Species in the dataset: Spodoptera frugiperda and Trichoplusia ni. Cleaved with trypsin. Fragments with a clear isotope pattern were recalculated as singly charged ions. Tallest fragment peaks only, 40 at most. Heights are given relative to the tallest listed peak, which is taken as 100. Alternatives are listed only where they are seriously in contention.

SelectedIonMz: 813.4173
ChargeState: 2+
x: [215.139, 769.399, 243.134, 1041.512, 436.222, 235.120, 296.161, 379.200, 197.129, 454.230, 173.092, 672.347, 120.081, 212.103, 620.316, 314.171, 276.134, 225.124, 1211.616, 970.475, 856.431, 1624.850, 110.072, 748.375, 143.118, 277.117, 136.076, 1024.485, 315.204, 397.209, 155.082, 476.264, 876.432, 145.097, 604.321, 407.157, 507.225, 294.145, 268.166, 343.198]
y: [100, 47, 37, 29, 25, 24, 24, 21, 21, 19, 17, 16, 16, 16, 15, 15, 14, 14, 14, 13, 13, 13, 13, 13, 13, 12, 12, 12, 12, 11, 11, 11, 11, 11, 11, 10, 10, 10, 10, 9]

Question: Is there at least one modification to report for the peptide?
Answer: No, nothing to report.

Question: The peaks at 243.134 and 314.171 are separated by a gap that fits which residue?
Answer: The residue mass of alanine (A) is 71.037, which matches the gap of 71.037.

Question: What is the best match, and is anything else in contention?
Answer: EIATGIANSPHLQQF
Estimated confidence: 99%

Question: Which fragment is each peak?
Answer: 215.139 (a2), 769.399 (y6), 243.134 (b2), 1041.512 (y9), 235.120 (internal-PH), 296.161 (b3-H2O), 454.230 (b5-H2O), 173.092 (internal-AT), 672.347 (y5), 120.081 (imm F), 314.171 (b3), 276.134 (y2-H2O), 225.124 (b2-H2O), 1211.616 (y11), 970.475 (y8), 856.431 (y7), 110.072 (imm H), 277.117 (y2-NH3), 1024.485 (y9-NH3), 397.209 (b4-H2O), 155.082 (internal-AT-H2O), 476.264 (internal-PHLQ), 145.097 (internal-AT-CO), 604.321 (internal-PHLQQ), 294.145 (y2), 343.198 (internal-IATG)

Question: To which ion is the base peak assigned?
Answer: Ion a2 is the peak at m/z 215.139: the first 2 residues (EI), charge 1+, minus CO.